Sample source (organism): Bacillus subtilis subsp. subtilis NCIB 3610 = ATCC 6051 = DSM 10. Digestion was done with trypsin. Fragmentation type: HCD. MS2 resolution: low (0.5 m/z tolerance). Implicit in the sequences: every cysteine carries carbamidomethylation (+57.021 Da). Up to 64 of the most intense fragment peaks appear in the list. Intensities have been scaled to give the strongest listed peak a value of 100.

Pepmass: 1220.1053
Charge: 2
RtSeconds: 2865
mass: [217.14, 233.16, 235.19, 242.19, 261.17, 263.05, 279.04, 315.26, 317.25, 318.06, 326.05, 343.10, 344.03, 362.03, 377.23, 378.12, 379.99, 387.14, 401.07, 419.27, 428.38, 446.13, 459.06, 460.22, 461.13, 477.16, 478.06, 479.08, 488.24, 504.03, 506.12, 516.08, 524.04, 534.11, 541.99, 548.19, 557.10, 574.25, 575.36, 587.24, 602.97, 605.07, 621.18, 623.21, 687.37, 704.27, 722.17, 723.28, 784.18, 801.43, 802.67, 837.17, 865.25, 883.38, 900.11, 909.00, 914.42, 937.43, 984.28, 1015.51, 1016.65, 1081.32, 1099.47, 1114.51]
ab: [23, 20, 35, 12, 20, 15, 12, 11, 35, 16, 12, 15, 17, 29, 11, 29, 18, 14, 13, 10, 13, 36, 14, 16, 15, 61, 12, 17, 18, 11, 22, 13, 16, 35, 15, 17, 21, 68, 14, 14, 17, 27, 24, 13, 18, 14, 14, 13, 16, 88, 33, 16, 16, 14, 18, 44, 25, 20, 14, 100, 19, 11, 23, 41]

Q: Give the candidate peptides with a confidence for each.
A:
  VYDTSGPYTDPEVTINIQEGLK [99%]

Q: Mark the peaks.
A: 235.19 -> a2 | 242.19 -> y2-18 | 263.05 -> b2 | 317.25 -> y3 | 378.12 -> b3 | 446.13 -> y4 | 479.08 -> b4 | 548.19 -> b5-18 | 574.25 -> y5 | 575.36 -> y5 M+1 | 623.21 -> b6 | 687.37 -> y6 | 801.43 -> y7 | 865.25 -> b8-18 | 883.38 -> b8 | 909.00 -> y16^2 | 914.42 -> y8 | 937.43 -> y17^2 | 984.28 -> b9 | 1015.51 -> y9 | 1016.65 -> y9 M+1 | 1081.32 -> b10-18 | 1099.47 -> b10 | 1114.51 -> y10

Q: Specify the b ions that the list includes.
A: b2, b3, b4, b6, b8, b9 and b10.

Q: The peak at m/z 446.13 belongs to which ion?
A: m/z 446.13 = y4; the last 4 residues (EGLK), charge 1+.